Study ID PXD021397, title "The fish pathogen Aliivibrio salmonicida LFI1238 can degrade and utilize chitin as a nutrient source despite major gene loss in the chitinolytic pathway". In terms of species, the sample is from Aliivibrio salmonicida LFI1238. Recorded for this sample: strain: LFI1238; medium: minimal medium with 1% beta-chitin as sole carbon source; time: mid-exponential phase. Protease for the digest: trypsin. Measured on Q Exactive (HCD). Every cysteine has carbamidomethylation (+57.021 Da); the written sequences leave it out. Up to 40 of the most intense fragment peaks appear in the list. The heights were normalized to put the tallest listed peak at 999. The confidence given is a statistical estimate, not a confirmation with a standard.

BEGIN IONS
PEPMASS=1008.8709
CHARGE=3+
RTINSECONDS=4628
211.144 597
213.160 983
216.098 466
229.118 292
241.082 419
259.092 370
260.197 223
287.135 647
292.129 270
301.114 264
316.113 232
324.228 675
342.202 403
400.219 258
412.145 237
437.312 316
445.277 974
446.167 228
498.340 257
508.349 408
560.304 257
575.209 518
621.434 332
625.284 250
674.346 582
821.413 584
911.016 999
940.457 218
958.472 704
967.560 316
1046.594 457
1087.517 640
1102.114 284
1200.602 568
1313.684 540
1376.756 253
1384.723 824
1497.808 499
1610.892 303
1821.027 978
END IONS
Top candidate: LVEEGNYQSALPILLALLEHFGGN(+0.98)GQIK (98%)
Error: -2.0 ppm
Intensity explained: 91%
Bond coverage: 17 of 27
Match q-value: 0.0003
Annotated peaks: 911.02 y17++, 213.16 b2, 1821.03 y17, 445.28 y4, 1384.72 y13, 958.47 y9, 324.23 int. LPI, 287.14 int. QSA, 1087.52 y10, 211.14 int. LP, 821.41 y8, 674.35 y7, 1200.60 y11, 1313.68 y12, 1497.81 y14, 216.10 int. QS, 1046.59 y20++, 241.08 int. EE-H2O, 508.35 int. PILLA, 342.20 b3, 259.09 int. EE, 621.43 int. PILLAL, 967.56 y18++, 437.31 int. LPIL, 1610.89 y15, 229.12 int. VE, 1102.11 y21-NH3++, 292.13 int. YQ, 301.11 int. EGN, 400.22 int. QSAL, 560.30 y5, 625.28 b6-NH3, 316.11 int. EEG, 260.20 y2